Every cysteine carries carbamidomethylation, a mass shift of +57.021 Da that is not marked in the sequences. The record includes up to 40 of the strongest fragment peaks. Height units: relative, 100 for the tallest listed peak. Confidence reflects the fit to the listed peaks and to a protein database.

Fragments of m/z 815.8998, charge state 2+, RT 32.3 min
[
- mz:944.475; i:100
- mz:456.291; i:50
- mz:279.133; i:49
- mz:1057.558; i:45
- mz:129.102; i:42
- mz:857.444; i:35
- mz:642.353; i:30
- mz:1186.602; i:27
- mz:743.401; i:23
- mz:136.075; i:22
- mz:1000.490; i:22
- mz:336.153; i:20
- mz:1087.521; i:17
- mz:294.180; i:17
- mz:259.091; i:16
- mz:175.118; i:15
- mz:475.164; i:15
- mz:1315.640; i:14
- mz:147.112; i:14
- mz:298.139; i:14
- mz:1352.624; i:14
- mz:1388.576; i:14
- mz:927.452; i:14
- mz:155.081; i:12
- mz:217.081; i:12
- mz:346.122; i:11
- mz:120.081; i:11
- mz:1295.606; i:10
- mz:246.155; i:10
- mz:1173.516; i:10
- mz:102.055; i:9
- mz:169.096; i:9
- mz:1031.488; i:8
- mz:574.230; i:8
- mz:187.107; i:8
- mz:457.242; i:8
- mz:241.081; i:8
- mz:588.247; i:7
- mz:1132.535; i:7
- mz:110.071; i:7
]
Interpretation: VSEEELSNTGEPIAR
How sure: 0.99
PTMs: none
Molecular formula: C67H111N19O28
Calculated mass: 1629.7846 Da
Intensity explained: 60%
From protein: Lethal(2) giant larvae protein homolog 1-like isoform X1 (LOC116296285, A0A6P8I5D4)
Residues: 622-636
Cleavage: one end was not made by the enzyme
Stretches of unproven order: V1-S2, G10-E11, P12-I13
Assigned peaks:
* 944.48 = y(9)
* 456.29 = y(4)
* 1057.56 = y(10)
* 857.44 = y(8)
* 642.35 = y(6)
* 1186.60 = y(11)
* 743.40 = y(7)
* 259.09 = internal EE
* 175.12 = y(1)
* 475.16 = internal SEEE
* 1315.64 = y(12)
* 298.14 = b(3)-H2O
* 927.45 = y(9)-NH3
* 217.08 = internal SE
* 346.12 = internal SEE
* 246.16 = y(2)
* 102.06 = imm E
* 169.10 = b(2)-H2O
* 574.23 = b(5)
* 187.11 = b(2)
* 241.08 = internal EE-H2O

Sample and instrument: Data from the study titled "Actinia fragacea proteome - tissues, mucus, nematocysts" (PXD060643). The sample under study is from Actinia fragacea. Conditions of this sample: extract: SDT buffer protein extract, trypsin digest. The protease used was trypsin. The instrument in this experiment was Q Exactive HF; ions were fragmented by HCD.